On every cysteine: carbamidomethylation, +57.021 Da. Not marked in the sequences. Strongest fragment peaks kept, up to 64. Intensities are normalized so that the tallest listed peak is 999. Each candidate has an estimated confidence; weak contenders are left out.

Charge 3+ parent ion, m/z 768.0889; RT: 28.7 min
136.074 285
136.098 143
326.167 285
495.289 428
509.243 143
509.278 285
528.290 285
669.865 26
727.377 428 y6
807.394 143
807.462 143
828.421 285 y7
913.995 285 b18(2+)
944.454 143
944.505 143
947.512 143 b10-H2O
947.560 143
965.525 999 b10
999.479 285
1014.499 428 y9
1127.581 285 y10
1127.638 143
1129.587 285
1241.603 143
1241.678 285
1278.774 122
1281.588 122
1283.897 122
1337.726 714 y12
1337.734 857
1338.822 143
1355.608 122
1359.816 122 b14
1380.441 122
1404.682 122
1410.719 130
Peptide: KDGGLGPINIPLLADTNHTLSR (0.90)
Elemental formula: C100H168N30O32
Precursor mass error: +0.3 ppm
Explained intensity: 40%
Bonds covered: 7 of 21
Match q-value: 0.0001
Order not fixed by the main ion series: K1-I10, P11-L12, N17-H18, T19-R22

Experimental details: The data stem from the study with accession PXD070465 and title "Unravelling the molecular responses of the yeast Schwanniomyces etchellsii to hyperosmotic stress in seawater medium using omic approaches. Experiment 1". Protein digestion was performed with trypsin. Instrument of acquisition: TripleTOF 6600+.